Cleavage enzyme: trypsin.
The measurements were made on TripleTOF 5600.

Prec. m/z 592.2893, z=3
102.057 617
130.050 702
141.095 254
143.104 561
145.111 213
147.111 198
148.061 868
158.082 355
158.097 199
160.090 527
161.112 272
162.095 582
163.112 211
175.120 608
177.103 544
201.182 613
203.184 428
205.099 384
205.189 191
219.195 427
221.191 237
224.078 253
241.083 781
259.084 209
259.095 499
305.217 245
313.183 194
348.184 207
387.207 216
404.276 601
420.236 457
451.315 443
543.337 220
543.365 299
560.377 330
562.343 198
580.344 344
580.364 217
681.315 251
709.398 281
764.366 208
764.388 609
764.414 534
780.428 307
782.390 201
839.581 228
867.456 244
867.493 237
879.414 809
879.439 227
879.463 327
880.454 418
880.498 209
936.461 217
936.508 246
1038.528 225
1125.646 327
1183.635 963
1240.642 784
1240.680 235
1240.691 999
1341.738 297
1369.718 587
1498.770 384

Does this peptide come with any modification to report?
Yes. To report: an iTRAQ 8-plex tag on the N-terminus.

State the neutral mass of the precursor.
It comes to 1773.846 Da, via (m/z − 1.00728) × 3.

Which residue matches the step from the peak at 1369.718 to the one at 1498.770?
The two peaks differ by 129.052; this matches glutamate (E), residue mass 129.043.

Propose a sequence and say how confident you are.
(itraq8)-VRPPLEEDEEEE (prob. 0.99)

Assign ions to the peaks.
y1 148.06 | y1-H2O 130.05 | b1 404.28 | b9 1369.72 | y2-H2O 259.10 | b10 1498.77 | b2 560.38 | b7 1125.65 | b2-NH3 543.37 | b8 1240.68

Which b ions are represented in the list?
b1, b2, b7, b8, b9 and b10.